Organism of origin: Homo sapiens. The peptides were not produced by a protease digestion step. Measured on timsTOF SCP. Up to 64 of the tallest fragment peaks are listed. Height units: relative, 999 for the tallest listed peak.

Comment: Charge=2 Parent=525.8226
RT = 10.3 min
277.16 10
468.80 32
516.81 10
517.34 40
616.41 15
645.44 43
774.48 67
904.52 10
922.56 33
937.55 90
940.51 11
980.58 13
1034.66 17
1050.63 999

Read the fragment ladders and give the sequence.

Precursor m/z 525.8226 at 2+ works out to 1049.631 Da neutral mass.

Here is the y series, read from the C-terminus and starting from water plus a proton (19.018):
y(n) 517.34: +498.32 = a stretch that the mass alone does not identify
y(n) 645.44: +128.10 = K
y(n) 774.48: +129.04 = E
y(n) 937.55: +163.07 = Y
Taking the last y ion from MH+ leaves 113.09 = L/I

Reading the b ions from the N-terminus, with a proton (1.007) as the start:
b2 277.16: +276.15 = tentatively L/I + Y, order unknown
b(n) 904.52: +627.36 = a stretch that the mass alone does not identify
From the end of the b ladder to the whole peptide (MH+, less water): 128.11 = K

Between the cleavages of b 904.52 and y 517.34, by the precursor mass: 370.21 = a stretch that the mass alone does not identify

Reading, N- to C-terminus: LYEK[370.21]K (unresolved stretches are given as masses). L = Leu or Ile.

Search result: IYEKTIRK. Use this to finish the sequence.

TIR accounts for the 370.21 gap (calc. 370.233).
Whole peptide: calculated 1049.623 Da, measured 1049.631.

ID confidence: 99%
Interpreted peaks: 277.16 b2, 516.81 p-H2O++, 517.34 y4, 645.44 y5, 774.48 y6, 904.52 b7, 937.55 y7, 1050.63 p